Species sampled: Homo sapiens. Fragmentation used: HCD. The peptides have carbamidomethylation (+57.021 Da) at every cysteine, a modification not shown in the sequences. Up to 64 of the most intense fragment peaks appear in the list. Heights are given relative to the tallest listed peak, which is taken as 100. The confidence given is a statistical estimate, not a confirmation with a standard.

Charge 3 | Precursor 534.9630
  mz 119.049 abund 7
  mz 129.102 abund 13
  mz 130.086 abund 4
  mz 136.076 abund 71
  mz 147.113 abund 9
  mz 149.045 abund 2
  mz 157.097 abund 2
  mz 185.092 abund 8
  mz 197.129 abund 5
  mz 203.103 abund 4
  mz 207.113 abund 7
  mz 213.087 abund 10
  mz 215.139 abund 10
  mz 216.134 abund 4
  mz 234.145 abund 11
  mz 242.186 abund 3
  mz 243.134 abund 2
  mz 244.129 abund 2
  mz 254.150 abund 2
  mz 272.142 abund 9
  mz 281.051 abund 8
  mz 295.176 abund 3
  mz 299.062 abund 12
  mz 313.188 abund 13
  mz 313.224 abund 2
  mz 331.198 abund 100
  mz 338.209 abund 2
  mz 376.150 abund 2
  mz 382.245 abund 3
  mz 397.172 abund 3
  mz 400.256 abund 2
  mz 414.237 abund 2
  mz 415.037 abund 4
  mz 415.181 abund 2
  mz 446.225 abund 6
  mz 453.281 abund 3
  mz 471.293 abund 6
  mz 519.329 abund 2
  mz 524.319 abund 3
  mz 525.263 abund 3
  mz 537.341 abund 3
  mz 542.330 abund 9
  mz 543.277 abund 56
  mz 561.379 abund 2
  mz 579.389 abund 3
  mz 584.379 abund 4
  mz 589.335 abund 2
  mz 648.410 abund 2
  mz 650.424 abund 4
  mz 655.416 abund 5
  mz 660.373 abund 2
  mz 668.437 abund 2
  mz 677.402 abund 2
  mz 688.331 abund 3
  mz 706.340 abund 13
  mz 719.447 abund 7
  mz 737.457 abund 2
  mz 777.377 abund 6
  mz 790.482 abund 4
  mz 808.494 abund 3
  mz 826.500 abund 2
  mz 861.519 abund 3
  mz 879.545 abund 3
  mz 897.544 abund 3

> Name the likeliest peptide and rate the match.
[Carbamyl]-ALKKLASAAYPDPSK (fairly confident)

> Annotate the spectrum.
129.10 = y1-H2O+; 130.09 = y1-NH3+; 136.08 = Y immonium; 147.11 = y1+; 157.10 = y3-H2O++; 185.09 = internal PS; 213.09 = internal PD; 216.13 = y2-H2O+; 234.15 = y2+; 242.19 = internal LK; 272.14 = y5++; 313.19 = y3-H2O+; 313.22 = internal KLA; 331.20 = y3+; 376.15 = internal YPD; 397.17 = internal PDPS; 400.26 = internal KLAS; 446.23 = y4+; 525.26 = y5-H2O+; 543.28 = y5+; 668.44 = b6+; 688.33 = y6-H2O+; 706.34 = y6+; 777.38 = y7+; 808.49 = b8-H2O+; 879.55 = b9-H2O+; 897.54 = b9+

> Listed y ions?
y1, y2, y3, y4, y5, y6 and y7.

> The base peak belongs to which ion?
Peak m/z 331.198 -> y3+: the last 3 residues (PSK), charge 1+.

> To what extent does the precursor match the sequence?
Calculation gives m/z 534.9665, hence an error of -6.6 ppm.

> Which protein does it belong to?
Tyrosine--tRNA ligase, cytoplasmic (YARS1, P54577), residues 332 to 346.